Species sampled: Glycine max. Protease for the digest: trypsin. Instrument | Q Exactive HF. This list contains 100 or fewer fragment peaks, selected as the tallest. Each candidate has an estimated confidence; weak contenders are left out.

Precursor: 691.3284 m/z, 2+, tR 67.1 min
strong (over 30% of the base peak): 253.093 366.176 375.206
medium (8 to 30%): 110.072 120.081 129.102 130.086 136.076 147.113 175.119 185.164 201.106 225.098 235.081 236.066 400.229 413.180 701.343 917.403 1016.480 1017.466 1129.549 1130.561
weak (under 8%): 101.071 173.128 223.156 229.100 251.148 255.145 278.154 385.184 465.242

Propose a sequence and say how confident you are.
DHIVTDWDQPR (prob. 99%)

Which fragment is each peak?
101.07 is Imm-Q, 110.07 is Imm-H, 175.12 is y1, 223.16 is int(HI-CO), 225.10 is a2, 235.08 is b2-H2O, 251.15 is int(HI), 253.09 is b2, 255.15 is y2-NH3, 366.18 is b3, 400.23 is y3, 465.24 is b4, 701.34 is y5, 917.40 is y7, 1016.48 is y8, 1129.55 is y9, 1130.56 is y9+i

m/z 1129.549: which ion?
The ion y9 accounts for m/z 1129.549: the last 9 residues (IVTDWDQPR), charge 1+.

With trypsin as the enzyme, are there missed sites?
Missed sites: 0.